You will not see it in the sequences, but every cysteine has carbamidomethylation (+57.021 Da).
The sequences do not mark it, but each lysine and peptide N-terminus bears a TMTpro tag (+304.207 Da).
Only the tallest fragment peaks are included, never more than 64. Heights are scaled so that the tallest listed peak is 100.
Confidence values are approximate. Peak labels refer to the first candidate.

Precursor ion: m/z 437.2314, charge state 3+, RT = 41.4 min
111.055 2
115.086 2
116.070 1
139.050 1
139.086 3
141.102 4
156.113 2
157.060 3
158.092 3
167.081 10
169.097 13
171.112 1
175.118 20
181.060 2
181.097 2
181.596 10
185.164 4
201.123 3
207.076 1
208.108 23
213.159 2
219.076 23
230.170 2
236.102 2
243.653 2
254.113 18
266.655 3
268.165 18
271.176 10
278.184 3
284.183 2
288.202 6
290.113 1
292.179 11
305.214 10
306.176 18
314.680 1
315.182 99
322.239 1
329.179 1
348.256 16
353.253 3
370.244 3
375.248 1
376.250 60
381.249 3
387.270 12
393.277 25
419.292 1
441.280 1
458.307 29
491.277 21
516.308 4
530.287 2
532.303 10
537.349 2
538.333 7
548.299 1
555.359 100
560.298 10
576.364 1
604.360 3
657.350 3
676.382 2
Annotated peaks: y1 (175.118); y2 (288.202); y3 (387.270); y4 (458.307); y5 (555.359); y5^2 (278.184); b1 (376.250); b2 (491.277); y1-NH3 (158.092); y2-NH3 (271.176); y3-NH3 (370.244); y4-NH3 (441.280); y5-NH3 (538.333); b3-H3PO4 (560.298); b4-H3PO4 (657.350); a1 (348.256); internal PA-CO (141.102); internal PA (169.097); internal AV (171.112); internal VI-CO (185.164); internal VI (213.159); internal PAV (268.165); internal PAVI (381.249); whole tag (305.214)
ID: ADS(+79.97)PPAVIR - very strong
Molecular formula: C48[13C]7H94N13[15N]2O19P
Monoisotopic mass: 1308.6764 Da
Explained intensity: 54%
Bonds covered: 7 of 8
Protein match: Nascent polypeptide-associated complex subunit alpha, muscle-specific form (Naca, P70670)
Location: 563-571
Organism: Mus musculus

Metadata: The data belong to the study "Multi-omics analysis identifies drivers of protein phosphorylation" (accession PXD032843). Organism: Mus musculus. Sample details: strain: Collaborative Cross strains (mixed in multiplex); material: heart; treatment: fasted 6 hours; extract: Fe-NTA phosphopeptide enrichment; multiplexed samples: male and female mice of 58 Collaborative Cross strains plus pooled reference. Proteins were cut into peptides with trypsin. Fragmentation was carried out by HCD.